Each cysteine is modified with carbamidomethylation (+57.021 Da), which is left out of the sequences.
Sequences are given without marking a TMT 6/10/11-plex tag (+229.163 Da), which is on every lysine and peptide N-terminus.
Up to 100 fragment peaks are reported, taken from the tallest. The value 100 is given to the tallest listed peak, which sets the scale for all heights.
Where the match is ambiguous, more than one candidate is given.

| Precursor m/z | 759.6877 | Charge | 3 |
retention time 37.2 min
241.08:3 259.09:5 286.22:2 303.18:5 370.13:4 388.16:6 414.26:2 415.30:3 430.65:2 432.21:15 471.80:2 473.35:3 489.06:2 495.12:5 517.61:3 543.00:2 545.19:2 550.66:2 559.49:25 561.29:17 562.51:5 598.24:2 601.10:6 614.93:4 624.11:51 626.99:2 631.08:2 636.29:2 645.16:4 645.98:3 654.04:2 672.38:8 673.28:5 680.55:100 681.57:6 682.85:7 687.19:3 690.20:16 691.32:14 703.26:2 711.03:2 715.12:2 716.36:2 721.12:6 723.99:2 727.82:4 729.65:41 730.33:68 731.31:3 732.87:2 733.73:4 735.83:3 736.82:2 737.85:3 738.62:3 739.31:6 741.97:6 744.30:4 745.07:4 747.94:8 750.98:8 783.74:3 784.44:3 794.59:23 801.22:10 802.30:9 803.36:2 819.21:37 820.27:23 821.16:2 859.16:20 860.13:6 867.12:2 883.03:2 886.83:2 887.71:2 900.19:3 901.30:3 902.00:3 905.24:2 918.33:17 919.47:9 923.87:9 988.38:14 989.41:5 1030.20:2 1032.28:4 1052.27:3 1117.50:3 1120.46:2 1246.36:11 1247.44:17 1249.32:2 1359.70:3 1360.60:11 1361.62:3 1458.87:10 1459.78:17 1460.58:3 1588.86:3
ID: EELEEEEELVEEEEQR
Posterior probability: 0.99
Alternative assignments: nothing close
Modifications: only the fixed ones; Chemical formula: C91[13C]4H150N21[15N]O42; Mass error: +1.3 ppm; Matched intensity: 64%; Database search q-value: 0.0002; Protein: Pleckstrin homology domain-containing family G member 3 (Plekhg3, Q4VAC9); Protein positions: 528-543; Observed mass: 2276.041 Da; Order not shown by the fragments: E1-E4, Q15-R16
Ions assigned: 303.18 is y2; 432.21 is y3; 559.49 is b7++; 561.29 is y4; 624.11 is b8++; 645.16 is y10++; 680.55 is b9++; 690.20 is y5; 729.65 is b10++; 730.33 is b4; 731.31 is b4 isotope; 794.59 is b11++; 801.22 is y6-H2O; 819.21 is y6; 820.27 is y6 isotope; 859.16 is b12++ or b5; 918.33 is y7; 919.47 is y7 isotope; 923.87 is b13++; 988.38 is b6; 989.41 is b6 isotope; 1117.50 is b7; 1246.36 is b8; 1359.70 is b9; 1458.87 is b10

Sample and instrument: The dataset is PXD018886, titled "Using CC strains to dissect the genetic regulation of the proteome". The origin of the sample is Mus musculus. Recorded for this sample: material: liver; strain: Collaborative Cross inbred strains (mixed); mixed: 10 Collaborative Cross mice of both sexes plus pooled reference channel. Digested with trypsin. The mass spectrometer used was Orbitrap Fusion Lumos, with CID as the fragmentation method. Fragment masses are of low resolution, good to about 0.5 m/z.